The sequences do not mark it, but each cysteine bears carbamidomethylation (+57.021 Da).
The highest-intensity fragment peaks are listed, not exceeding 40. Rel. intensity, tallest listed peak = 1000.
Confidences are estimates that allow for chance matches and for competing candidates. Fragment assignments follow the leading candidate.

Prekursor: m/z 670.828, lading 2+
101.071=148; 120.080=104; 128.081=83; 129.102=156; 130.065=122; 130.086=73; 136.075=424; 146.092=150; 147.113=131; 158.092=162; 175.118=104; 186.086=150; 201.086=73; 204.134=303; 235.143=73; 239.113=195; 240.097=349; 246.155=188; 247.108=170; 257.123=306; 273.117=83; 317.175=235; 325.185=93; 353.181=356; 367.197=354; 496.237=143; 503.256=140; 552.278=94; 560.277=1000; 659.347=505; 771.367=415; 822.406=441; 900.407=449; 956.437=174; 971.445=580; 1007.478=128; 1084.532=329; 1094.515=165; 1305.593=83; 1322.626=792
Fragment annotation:
a1: 101.071
imm(F): 120.080
y1-H2O: 129.102
y1-NH3: 130.086
imm(Y): 136.075
y1: 147.113
internal AE: 201.086
y2: 204.134
b2-H2O: 239.113
b2-NH3: 240.097
b2: 257.123
b3-NH3: 353.181
y3: 367.197
y4: 496.237
b5-H2O: 552.278
y6: 771.367
y7: 900.407
b8-H2O: 956.437
y8: 971.445
y9: 1084.532
Proposed sequence: QQLAEFQEYGK
Posterior probability: 0.99
Close rivals: none in contention
Modifications: none
Chemical formula: C60H89N15O20
Share of listed intensity explained: 51%

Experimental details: The sample is from Paramecium tetraurelia. Peptides were produced with trypsin as the protease. MS/MS acquired on timsTOF Pro 2.